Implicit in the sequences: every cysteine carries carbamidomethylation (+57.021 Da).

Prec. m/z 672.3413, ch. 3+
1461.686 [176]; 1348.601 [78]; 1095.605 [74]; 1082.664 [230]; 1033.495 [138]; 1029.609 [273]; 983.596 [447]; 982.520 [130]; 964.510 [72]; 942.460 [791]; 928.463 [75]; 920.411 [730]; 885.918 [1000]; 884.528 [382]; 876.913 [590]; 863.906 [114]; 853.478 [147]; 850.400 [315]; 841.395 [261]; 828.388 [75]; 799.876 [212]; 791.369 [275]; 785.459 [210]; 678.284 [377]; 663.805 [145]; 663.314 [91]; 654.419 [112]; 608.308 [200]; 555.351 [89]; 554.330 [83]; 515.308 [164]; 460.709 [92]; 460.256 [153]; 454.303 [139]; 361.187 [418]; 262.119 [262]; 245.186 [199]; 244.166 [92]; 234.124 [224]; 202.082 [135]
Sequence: RYNEDLELEDAIHTAIL (confidence 99%)
Chemical formula: C88H139N23O31
Precursor mass error: +0.7 ppm
Explained intensity: 59%
Cleavages seen: 11 of 16
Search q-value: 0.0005
Species: Homo sapiens
Assigned peaks: 245.186 is y2, 460.709 is b7(2+), 554.330 is y5, 678.284 is b5, 791.369 is b6, 799.876 is b13(2+), 841.395 is b14-H2O(2+), 850.400 is b14(2+), 853.478 is y8, 876.913 is b15-H2O(2+), 885.918 is b15(2+), 920.411 is b7, 942.460 is b16(2+), 964.510 is y9-H2O, 982.520 is y9, 1033.495 is b8, 1095.605 is y10, 1348.601 is b11, 1461.686 is b12

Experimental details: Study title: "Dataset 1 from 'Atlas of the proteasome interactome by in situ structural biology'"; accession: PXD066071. The origin of the sample is Homo sapiens. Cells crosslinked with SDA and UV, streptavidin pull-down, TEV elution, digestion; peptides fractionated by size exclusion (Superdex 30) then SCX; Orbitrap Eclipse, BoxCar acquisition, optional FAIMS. The sample: treatment: in situ SDA crosslinking with UV; fraction: SEC fraction 9. Proteins were subjected to digestion with trypsin. Instrument for these spectra: Orbitrap Eclipse.